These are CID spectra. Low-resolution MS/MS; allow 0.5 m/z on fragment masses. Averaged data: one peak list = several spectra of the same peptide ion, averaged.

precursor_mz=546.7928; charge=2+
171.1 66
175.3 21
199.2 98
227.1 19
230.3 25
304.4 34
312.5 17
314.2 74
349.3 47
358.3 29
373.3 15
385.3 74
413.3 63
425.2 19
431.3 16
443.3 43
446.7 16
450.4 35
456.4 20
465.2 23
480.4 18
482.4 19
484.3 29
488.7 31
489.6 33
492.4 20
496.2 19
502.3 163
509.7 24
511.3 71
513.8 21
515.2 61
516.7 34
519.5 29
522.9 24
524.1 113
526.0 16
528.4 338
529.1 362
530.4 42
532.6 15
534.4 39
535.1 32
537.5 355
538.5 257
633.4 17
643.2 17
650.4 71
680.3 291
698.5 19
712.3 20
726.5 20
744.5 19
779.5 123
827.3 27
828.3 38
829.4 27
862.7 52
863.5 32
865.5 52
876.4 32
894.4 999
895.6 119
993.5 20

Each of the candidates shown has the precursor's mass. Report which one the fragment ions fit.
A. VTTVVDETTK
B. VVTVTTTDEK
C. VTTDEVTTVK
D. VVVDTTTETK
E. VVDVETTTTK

E: VVDVETTTTK. Looking at matched b and y ions, we get 4 for A, 4 for B, 2 for C, 6 for D and 11 for E.

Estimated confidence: almost certain, 99%
What each peak is:
- a2, 171.1
- b2, 199.2
- b3, 314.2
- y3, 349.3
- a4, 385.3
- b4, 413.3
- y4, 450.4
- y5-17, 534.4
- p-18^2, 537.5
- y6, 680.3
- b7-18, 726.5
- y7, 779.5
- y8-18, 876.4
- y8, 894.4
- y8 isotope, 895.6
- y9, 993.5